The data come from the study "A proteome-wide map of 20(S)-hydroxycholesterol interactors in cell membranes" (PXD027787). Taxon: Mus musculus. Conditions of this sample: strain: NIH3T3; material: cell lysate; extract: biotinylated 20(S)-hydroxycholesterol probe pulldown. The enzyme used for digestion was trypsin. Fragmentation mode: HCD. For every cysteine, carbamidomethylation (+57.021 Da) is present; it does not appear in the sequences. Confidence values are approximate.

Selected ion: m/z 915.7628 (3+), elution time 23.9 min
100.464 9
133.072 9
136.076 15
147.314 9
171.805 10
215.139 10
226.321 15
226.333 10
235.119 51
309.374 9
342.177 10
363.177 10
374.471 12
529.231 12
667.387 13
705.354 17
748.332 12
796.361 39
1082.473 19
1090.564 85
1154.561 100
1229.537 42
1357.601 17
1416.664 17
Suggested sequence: RVPVSQPGM[Oxidation]ADPHQFFDDTSSAPSR
Estimated confidence: 90%
Alternative assignments: none in contention
Precursor error: +1.9 ppm | Intensity explained: 73% | Cleavages seen: 6 of 24 | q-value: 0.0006 | Protein's organism: Mus musculus | Observed mass: 2744.267 Da
Ion assignments: 235.119 internal PH; 342.177 y3-NH3+; 363.177 internal PHQ; 667.387 b6+; 705.354 y7+; 796.361 y14++; 1082.473 y10+; 1090.564 b11-CH4SO+; 1154.561 b11+; 1229.537 y11+; 1357.601 y12+